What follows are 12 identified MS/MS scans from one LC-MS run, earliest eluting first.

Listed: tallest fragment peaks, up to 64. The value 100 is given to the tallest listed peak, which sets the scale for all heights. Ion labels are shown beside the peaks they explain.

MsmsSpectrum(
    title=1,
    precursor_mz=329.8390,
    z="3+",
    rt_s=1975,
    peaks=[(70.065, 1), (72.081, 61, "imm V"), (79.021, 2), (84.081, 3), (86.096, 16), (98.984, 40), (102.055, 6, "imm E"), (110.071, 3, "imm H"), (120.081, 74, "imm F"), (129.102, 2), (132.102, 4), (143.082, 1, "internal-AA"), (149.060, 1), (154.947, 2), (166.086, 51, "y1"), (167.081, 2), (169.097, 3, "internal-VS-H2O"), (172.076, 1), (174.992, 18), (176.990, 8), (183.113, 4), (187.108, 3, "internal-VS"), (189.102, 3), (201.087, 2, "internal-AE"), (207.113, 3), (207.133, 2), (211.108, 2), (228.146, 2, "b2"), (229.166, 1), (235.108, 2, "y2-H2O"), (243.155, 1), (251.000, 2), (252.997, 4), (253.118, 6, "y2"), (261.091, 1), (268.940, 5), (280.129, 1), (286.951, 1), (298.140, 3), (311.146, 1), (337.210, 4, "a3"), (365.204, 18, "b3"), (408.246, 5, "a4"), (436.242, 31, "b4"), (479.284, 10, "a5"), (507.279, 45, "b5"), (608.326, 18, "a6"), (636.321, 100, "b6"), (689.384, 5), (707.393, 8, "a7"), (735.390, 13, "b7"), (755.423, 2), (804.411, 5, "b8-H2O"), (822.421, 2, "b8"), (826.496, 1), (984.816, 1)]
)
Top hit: RAHAAEVSF (very high, 99%)
Theoretical neutral mass: 986.4934 Da
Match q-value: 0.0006
Organism: Homo sapiens

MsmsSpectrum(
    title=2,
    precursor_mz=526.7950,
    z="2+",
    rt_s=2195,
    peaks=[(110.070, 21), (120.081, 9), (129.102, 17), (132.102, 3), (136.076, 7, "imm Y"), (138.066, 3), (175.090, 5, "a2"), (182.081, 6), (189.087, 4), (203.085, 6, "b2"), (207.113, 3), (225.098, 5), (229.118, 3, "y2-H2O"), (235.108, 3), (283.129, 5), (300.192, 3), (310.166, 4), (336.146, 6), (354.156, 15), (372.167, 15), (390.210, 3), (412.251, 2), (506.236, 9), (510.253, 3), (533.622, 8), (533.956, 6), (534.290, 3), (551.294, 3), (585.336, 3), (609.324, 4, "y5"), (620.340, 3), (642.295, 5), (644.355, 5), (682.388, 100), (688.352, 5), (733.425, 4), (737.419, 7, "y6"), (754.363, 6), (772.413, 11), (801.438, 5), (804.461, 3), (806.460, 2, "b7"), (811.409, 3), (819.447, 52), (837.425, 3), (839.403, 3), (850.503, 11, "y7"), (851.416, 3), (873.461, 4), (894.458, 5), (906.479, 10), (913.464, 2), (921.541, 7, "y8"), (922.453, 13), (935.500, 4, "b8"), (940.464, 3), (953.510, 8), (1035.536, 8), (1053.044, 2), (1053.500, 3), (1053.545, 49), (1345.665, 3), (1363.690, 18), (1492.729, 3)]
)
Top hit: MAIKKYAEV (high, 90%)
Theoretical neutral mass: 1051.5736 Da
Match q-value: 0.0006
Organism: Homo sapiens

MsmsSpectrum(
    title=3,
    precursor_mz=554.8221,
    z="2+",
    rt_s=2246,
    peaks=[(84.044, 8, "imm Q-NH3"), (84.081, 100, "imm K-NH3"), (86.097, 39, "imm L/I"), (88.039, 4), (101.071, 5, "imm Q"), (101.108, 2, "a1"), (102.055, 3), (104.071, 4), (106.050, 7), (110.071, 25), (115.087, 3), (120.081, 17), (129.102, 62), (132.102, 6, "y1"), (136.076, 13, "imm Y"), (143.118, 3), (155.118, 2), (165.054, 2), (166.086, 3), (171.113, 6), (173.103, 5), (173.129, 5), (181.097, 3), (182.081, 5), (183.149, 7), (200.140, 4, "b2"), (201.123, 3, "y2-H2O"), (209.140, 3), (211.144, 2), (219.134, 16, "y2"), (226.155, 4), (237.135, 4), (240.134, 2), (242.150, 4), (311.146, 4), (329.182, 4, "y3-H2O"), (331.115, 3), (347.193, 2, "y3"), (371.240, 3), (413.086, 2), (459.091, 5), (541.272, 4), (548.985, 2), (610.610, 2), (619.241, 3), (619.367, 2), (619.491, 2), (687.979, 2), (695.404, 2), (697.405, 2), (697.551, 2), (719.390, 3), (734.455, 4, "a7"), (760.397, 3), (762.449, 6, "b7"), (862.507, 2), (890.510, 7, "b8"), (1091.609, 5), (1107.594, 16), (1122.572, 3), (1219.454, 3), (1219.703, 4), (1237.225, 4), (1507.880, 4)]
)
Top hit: KAAKSYIQSL (high, 90%)
Theoretical neutral mass: 1107.6288 Da
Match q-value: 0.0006
Organism: Homo sapiens

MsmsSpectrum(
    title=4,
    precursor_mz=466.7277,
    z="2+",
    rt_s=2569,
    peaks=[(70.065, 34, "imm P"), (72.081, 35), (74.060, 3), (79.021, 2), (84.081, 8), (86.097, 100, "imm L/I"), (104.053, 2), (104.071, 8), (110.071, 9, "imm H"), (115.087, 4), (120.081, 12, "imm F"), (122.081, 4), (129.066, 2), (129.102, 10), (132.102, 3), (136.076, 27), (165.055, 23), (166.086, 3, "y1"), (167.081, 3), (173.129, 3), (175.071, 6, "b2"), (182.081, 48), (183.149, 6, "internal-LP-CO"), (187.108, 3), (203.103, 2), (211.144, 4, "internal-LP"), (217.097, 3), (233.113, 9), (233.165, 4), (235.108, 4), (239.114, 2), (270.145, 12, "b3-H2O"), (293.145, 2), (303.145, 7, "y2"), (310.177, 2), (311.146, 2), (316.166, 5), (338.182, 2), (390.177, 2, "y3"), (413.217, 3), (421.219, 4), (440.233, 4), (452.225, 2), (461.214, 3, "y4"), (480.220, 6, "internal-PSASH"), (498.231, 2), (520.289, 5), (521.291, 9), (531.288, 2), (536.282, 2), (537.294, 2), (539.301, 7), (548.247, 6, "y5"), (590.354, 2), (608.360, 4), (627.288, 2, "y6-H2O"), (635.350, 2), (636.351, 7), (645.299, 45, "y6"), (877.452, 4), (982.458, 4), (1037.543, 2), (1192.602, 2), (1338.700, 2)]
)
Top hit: SSLPSASHF (very high, 99%)
Theoretical neutral mass: 931.4399 Da
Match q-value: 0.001
Organism: Homo sapiens

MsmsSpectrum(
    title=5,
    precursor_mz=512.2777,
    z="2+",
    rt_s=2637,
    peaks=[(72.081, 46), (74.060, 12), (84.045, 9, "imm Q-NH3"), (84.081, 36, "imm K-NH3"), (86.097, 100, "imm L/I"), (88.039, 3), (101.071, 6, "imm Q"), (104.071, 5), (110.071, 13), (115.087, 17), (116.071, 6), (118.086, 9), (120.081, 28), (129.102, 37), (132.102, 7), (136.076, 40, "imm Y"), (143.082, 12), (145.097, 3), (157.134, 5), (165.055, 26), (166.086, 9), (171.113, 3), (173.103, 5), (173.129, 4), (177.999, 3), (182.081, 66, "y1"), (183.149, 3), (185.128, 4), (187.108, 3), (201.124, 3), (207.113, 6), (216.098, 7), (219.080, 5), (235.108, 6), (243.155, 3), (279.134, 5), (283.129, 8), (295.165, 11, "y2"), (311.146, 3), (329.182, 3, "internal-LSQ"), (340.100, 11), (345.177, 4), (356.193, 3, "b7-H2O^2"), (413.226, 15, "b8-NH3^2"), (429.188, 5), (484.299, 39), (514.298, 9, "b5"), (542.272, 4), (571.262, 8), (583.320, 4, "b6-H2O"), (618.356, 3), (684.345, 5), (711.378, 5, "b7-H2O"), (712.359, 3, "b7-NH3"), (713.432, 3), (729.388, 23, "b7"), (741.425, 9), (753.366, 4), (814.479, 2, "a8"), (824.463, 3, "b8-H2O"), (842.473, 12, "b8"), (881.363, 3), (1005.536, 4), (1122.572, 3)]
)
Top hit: KSQGLSQLY (high, 90%)
Theoretical neutral mass: 1022.5397 Da
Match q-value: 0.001
Organism: Homo sapiens

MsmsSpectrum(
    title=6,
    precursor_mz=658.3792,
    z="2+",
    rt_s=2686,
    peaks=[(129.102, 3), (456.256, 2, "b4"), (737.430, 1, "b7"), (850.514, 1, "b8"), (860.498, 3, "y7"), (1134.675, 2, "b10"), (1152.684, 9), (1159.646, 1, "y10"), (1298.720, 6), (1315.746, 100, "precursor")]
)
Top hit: RAVEPALLQRY (high, 90%)
Theoretical neutral mass: 1314.7408 Da
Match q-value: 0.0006
Organism: Homo sapiens

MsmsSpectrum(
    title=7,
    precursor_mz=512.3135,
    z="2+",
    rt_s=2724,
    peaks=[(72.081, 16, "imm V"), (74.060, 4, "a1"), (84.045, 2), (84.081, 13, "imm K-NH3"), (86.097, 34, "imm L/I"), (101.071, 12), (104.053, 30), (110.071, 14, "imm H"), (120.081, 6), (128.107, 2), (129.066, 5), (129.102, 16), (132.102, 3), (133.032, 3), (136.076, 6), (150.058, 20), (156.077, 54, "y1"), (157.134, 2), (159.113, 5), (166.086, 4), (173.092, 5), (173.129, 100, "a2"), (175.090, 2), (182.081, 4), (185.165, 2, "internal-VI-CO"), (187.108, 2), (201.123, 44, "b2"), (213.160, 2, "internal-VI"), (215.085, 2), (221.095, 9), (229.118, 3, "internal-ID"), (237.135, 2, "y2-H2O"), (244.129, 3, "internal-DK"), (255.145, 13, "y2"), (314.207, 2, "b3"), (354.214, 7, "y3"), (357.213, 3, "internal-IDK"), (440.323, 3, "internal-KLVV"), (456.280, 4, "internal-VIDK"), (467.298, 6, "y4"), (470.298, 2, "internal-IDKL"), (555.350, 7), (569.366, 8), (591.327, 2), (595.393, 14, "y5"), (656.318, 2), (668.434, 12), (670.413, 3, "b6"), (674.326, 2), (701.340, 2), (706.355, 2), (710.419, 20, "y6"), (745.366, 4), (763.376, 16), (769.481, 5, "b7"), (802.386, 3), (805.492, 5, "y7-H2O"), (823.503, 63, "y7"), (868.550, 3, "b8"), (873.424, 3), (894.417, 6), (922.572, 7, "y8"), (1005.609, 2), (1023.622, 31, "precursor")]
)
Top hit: TVIDKLVVH (very high, 99%)
Theoretical neutral mass: 1022.6124 Da
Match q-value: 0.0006
Organism: Homo sapiens
Another precursor seems to contribute: GAMGDRLTAM/2 at m/z 511.74, with b2 129.066, y1 150.058, y2 221.095, y5 591.327, b7 701.340, y6 706.355, y7 763.376, b8 802.386, b9 873.424, y8 894.417

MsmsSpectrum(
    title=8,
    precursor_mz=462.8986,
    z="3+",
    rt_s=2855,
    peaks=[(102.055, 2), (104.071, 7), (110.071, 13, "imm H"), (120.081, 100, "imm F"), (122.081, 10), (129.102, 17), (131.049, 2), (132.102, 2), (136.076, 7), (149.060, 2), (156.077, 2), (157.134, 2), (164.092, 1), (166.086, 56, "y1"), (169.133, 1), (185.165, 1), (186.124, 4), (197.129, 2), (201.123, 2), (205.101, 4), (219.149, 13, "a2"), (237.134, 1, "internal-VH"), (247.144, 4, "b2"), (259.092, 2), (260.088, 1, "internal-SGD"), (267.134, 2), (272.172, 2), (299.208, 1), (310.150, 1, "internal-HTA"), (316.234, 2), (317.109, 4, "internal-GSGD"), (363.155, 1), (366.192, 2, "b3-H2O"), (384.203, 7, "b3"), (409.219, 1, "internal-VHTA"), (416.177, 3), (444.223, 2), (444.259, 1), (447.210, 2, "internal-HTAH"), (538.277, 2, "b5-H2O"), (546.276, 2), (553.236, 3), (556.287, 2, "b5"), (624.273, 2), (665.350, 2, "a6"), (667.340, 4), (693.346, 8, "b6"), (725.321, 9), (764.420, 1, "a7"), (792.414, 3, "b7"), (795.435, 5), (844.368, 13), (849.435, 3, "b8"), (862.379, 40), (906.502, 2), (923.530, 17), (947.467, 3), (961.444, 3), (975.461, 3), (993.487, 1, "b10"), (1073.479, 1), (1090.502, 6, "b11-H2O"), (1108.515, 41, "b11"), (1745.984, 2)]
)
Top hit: FVHTAHVGSGDLF (very high, 99%)
Theoretical neutral mass: 1385.6728 Da
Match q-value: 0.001
Organism: Homo sapiens

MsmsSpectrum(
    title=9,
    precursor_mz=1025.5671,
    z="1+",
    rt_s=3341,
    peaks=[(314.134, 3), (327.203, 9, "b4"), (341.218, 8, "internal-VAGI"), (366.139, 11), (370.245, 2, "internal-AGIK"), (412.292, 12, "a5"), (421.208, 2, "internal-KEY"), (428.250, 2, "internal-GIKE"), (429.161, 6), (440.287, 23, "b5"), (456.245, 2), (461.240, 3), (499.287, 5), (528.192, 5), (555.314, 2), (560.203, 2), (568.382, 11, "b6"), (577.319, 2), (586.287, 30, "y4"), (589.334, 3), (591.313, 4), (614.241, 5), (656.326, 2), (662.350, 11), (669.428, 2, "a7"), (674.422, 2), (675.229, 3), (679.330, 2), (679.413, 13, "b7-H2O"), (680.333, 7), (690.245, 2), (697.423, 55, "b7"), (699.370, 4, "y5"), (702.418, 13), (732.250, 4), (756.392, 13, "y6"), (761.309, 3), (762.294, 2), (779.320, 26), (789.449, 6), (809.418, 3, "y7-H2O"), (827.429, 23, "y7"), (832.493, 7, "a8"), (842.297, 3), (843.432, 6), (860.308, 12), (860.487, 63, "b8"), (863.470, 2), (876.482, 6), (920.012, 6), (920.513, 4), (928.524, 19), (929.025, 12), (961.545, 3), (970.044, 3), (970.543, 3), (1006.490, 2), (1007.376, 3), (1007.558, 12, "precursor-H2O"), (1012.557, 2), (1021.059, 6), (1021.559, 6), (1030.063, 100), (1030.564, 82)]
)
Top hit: VVAGIKEYF (very high, 99%)
Theoretical neutral mass: 1024.5593 Da
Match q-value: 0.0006

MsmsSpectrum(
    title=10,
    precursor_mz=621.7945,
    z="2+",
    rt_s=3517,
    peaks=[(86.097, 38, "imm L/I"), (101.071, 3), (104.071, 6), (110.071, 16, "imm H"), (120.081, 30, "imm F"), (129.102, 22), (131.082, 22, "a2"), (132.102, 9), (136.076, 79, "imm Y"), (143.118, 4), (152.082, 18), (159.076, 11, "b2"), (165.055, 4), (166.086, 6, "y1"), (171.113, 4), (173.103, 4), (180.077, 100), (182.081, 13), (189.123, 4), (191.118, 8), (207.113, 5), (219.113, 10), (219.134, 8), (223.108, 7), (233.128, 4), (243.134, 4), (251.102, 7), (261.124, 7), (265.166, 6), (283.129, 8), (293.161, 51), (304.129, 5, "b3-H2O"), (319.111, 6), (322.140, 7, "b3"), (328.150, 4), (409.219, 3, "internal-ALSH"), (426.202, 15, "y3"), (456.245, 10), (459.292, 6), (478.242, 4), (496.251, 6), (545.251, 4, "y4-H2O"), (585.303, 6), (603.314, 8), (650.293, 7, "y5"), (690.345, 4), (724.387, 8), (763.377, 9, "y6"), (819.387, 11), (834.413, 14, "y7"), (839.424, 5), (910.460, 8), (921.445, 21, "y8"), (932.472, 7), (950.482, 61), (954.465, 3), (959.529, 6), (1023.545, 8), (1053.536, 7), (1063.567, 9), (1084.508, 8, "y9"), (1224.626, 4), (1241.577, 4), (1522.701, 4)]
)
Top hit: SAYSALSHPYF (very high, 99%)
Theoretical neutral mass: 1241.5717 Da
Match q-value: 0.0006
Organism: Homo sapiens

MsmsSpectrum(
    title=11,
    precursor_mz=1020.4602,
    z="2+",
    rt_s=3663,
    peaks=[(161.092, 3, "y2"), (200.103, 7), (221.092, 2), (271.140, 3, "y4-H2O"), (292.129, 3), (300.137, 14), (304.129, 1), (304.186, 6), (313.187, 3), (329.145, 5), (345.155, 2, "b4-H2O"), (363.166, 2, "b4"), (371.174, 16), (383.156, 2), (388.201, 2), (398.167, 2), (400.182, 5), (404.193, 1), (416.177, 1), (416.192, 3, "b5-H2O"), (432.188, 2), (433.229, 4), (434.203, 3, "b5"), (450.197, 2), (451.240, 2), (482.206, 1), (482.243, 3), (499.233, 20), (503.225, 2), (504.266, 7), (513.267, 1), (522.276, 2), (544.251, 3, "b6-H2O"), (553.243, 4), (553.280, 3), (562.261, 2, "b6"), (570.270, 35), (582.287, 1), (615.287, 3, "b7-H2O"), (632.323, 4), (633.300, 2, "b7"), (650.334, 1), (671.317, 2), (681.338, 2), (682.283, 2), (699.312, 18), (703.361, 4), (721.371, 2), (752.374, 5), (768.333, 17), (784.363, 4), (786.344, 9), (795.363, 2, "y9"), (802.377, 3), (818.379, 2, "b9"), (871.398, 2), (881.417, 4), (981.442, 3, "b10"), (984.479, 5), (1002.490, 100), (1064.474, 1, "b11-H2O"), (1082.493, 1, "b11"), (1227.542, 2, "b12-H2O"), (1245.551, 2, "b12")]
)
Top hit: SAFGAQAGQYTYGQGTYGAAA (high, 90%)
Theoretical neutral mass: 2038.9021 Da
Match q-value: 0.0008
Organism: Homo sapiens

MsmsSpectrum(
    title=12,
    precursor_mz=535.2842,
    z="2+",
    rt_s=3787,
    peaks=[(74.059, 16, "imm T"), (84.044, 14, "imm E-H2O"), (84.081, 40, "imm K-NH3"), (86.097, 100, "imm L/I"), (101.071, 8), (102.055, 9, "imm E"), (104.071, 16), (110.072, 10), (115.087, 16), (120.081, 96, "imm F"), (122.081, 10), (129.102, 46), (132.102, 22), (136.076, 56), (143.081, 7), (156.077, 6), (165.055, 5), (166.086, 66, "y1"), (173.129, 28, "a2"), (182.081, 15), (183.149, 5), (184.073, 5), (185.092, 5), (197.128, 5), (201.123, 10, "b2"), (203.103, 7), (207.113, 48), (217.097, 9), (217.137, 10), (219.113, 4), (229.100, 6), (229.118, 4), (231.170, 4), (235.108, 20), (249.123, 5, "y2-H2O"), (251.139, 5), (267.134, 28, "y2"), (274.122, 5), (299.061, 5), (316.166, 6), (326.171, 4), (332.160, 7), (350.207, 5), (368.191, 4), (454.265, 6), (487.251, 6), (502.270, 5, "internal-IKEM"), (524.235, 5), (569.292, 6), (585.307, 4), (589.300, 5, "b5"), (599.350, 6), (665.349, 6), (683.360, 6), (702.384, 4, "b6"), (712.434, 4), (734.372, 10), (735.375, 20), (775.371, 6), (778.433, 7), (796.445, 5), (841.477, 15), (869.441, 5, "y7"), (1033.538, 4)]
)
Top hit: SIKEMLTTF (very high, 98%)
Theoretical neutral mass: 1068.5525 Da
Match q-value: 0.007
Organism: Homo sapiens

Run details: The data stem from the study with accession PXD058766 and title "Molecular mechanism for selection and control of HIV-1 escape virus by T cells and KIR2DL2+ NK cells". Organisms in this study: Homo sapiens and Human immunodeficiency virus 1. Recorded for this sample: strain: CD4.221-C*12:02; material: B lymphoblastoid cells; treatment: HIV-1 NL4-3 PolV472A infection; genotype: virus Pol V472A mutant; time: 3 days post infection; extract: HLA class I peptides (W6/32 immunoprecipitation); fraction: odd fraction pool. The peptides were not produced by a protease digestion step. The measurements were made on Q Exactive HF.